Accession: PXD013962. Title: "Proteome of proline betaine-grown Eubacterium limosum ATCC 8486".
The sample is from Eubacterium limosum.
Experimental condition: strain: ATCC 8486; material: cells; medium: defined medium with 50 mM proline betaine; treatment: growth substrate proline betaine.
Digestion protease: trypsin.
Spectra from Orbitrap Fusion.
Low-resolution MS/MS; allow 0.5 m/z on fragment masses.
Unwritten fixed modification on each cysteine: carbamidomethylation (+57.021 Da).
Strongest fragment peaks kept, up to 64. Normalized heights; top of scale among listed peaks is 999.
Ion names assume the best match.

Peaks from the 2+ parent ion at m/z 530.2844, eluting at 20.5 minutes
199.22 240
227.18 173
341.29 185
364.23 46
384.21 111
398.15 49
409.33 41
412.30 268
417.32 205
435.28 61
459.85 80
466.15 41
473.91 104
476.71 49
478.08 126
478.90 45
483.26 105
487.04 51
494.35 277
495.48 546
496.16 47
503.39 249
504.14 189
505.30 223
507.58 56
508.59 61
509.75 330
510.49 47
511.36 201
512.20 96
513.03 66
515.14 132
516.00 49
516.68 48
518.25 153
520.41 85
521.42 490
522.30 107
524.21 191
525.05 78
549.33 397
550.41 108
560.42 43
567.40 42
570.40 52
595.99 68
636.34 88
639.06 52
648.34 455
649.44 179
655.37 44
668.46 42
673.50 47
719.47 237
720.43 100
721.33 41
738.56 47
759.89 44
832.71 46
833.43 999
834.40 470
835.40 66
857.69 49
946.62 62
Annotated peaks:
364.23 → y3 +CGK
435.28 → y4 +A
549.33 → y5 +N
648.34 → y6 +V
719.47 → y7 +A
833.43 → y8 +N
946.62 → y9 +L
473.91 → y9++
227.18 → b2 +LL
341.29 → b3 +N
412.30 → b4 +A
511.36 → b5 +V
494.35 → b5-NH3
199.22 → a2
384.21 → a4
668.46 → a7
417.32 → y8++ or y4-H2O
521.42 → precursor-H2O++
550.41 → y5 isotope
649.44 → y6 isotope
720.43 → y7 isotope
834.40 → y8 isotope
First choice: LLNAVNACGK
Confidence: confident
Next best: none in contention
Calculated monoisotopic mass: 1058.5543 Da | Error: -0.0 ppm | Explained intensity: 57% | Backbone bonds with an ion: 7 of 9 | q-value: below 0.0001 | Measured neutral mass: 1058.554 Da